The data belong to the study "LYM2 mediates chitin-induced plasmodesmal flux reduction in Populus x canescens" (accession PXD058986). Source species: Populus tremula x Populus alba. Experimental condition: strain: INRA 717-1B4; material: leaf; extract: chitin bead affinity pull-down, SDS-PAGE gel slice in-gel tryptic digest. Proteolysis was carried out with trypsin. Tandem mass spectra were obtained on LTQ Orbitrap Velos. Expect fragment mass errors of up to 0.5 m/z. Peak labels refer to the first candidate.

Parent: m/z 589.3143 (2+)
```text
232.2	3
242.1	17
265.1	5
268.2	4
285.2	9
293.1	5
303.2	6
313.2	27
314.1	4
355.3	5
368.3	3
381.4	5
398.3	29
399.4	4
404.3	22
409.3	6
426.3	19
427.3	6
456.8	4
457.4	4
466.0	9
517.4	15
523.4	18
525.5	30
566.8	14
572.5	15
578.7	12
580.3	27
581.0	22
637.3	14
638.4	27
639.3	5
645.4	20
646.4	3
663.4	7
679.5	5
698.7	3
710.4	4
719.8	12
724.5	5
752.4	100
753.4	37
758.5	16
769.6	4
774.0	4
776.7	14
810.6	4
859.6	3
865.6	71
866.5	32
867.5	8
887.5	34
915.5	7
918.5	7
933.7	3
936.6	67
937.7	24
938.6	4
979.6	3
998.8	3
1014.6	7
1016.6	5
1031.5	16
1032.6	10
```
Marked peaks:
* 409.3 = y(3) +YVK
* 523.4 = y(4) +N
* 638.4 = y(5) +D
* 752.4 = y(6) +N
* 865.6 = y(7) +L
* 936.6 = y(8) +A
* 525.5 = y(9)(2+) +I
* 242.1 = b(3) +AGI
* 313.2 = b(4) +A
* 426.3 = b(5) +L
* 769.6 = b(8) +NDN
* 1031.5 = b(10) +YV
* 918.5 = y(8)-18
* 637.3 = b(7)-18
* 915.5 = b(9)-17
* 1014.6 = b(10)-17
* 285.2 = a(4)
* 398.3 = a(5)
* 580.3 = precursor-18(2+)
* 427.3 = b(5) isotope
* 639.3 = y(5) isotope
* 753.4 = y(6) isotope
* 866.5 = y(7) isotope
* 937.7 = y(8) isotope
* 1032.6 = b(10) isotope
Leading candidate: AGIALNDNYVK - secure
Mods: none | Explained intensity: 66% | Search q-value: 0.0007